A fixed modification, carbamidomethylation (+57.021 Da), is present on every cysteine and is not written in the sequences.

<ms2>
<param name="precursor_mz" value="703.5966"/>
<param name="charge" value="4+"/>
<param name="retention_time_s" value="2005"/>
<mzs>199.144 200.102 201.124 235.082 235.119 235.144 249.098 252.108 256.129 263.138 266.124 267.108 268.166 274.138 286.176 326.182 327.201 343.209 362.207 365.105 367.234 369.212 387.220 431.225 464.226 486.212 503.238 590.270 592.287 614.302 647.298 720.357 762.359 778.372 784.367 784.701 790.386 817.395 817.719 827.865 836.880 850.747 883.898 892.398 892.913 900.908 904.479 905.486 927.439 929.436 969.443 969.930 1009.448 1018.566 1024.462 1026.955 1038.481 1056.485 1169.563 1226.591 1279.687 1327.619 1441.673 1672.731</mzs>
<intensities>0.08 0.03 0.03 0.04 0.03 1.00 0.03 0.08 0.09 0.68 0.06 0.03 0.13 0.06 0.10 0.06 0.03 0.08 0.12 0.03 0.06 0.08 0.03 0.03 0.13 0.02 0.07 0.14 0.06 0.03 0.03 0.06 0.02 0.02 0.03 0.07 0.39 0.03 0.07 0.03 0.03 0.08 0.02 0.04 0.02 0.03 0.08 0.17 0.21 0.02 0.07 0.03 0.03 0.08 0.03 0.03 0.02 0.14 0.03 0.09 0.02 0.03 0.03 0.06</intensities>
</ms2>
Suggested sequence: VYVVSVLNHQCANTGLEHSLSCPAR 99%
Mods: only the fixed ones
Molecular formula: C119H191N37O38S2
Calculated mass: 2810.3592 Da
Mass error: -0.7 ppm
Backbone bonds with an ion: 15 of 24
Protein: Uncharacterized protein (EHO51_18110, A0A3G8MA61)
Location: 146-170
Order not shown by the fragments: V1-Y2, S5-N8, C11-A12, N13-T14, S19-L20, P23-R25
Peaks accounted for: {"199.14": "int VV", "201.12": "int SL", "235.14": "a2", "249.10": "int EH-H2O", "252.11": "int NH", "263.14": "b2", "266.12": "int HQ", "267.11": "int EH", "268.17": "int VVS-H2O", "286.18": "int VVS", "326.18": "y3-NH3", "327.20": "int VLN", "343.21": "y3", "362.21": "b3", "464.23": "y8++", "486.21": "y4-NH3", "503.24": "y4", "590.27": "y5", "784.37": "y21+++", "784.70": "y21+++ isotope", "790.39": "y7", "817.40": "y22+++", "827.87": "y15-H2O++", "836.88": "y15++", "892.40": "y16-NH3++", "900.91": "y16++", "927.44": "y8", "969.44": "y17++", "1038.48": "y9-H2O", "1056.49": "y9", "1169.56": "y10", "1226.59": "y11", "1441.67": "y13", "1672.73": "y15"}

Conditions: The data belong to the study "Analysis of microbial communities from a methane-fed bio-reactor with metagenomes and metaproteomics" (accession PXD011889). Microbial communities from a methane-fed bioreactor using selenate as the electron acceptor were studied to link community members to methane oxidation and selenate reduction. Metagenomes from biological replicates served as the protein database for metaproteomic detection of expressed proteins. Urea lysis with sonication, reduction/alkylation, two-step trypsin digestion, high-pH reverse-phase fractionation pooled into four fractions; nanoLC (EASY-nLC 1000) C18 gradient, NSI, Q Exactive Plus data-dependent MS/MS (top 20). The sample: organism: bioreactor microbial community (Methylocystis, Pseudoxanthomonas, Meiothermus); treatment: methane with selenate as electron acceptor. The sample was digested using trypsin. These are HCD spectra acquired on Q Exactive Plus.